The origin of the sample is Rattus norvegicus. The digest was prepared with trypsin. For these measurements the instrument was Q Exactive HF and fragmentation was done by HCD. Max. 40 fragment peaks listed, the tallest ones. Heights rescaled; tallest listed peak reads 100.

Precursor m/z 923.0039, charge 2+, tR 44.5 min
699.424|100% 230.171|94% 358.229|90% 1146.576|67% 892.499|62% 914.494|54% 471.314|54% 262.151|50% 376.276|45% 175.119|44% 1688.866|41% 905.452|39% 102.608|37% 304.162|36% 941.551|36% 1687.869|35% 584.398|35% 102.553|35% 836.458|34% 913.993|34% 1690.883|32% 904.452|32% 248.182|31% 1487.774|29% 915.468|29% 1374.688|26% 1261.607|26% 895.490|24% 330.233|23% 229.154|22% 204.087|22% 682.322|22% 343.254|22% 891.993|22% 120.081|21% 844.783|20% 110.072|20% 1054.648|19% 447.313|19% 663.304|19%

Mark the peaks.
175.12: y1 +R, 262.15: y2 +S, 663.30: y6, 904.45: y8 +LQ, 1146.58: y10 +LE, 1261.61: y11 +D, 1374.69: y12 +L, 1487.77: y13 +L, 358.23: b1 +[TMT6plex]-Q, 471.31: b2 +L, 584.40: b3 +L, 699.42: b4 +D, 941.55: b6 +LE, 330.23: a1, 913.99: precursor-H2O^2+, 914.49: precursor-NH3^2+, 230.17: tag ion

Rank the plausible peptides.
[TMT6plex]-QLLDLELQSQGESR [confident, 99%]

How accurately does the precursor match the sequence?
Using the theoretical m/z of 922.9994, one obtains an error of +4.9 ppm.